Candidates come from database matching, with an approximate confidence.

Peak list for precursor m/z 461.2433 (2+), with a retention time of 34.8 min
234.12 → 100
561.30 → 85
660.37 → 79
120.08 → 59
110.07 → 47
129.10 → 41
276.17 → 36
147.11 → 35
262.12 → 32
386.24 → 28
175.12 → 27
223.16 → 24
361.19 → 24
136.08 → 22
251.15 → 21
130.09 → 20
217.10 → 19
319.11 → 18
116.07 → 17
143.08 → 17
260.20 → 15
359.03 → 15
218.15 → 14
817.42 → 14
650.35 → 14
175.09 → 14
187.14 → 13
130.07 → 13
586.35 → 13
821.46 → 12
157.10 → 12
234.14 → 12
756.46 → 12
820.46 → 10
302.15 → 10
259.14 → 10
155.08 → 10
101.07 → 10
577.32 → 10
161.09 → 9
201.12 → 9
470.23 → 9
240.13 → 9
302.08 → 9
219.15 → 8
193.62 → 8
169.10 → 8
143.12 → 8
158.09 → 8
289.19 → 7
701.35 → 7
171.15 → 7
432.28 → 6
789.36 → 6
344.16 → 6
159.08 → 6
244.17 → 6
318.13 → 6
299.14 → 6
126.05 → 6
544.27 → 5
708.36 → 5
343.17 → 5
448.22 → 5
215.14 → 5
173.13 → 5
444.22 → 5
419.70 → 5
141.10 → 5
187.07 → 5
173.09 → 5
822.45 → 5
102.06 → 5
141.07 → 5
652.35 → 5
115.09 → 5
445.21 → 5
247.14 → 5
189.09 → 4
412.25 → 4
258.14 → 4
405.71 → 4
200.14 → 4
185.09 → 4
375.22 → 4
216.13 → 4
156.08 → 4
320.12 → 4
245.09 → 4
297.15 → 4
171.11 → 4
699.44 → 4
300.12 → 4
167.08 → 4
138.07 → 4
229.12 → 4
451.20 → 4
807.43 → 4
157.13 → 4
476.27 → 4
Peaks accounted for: 102.06 = imm(E) | 120.08 = imm(F) | 158.09 = y1-NH3 | 175.12 = y1 | 234.12 = a2 | 245.09 = b2-NH3 | 259.14 = y2-NH3 | 262.12 = b2 | 276.17 = y2 | 343.17 = b3-H2O | 344.16 = b3-NH3 | 361.19 = b3 | 444.22 = y4-H2O | 445.21 = y4-NH3 | 544.27 = y5-NH3 | 561.30 = y5 | 660.37 = y6
Peptide call: NFVVGETR, probability 0.95
PTMs: none; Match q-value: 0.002; From protein: Uncharacterized protein CG4951 (CG4951, A1A708); Order taken from the database: N1-F2, V4-E6

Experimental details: Sample organism: Drosophila melanogaster. Protein cleavage by trypsin. The mass spectrometer used was Q Exactive, with HCD as the fragmentation method.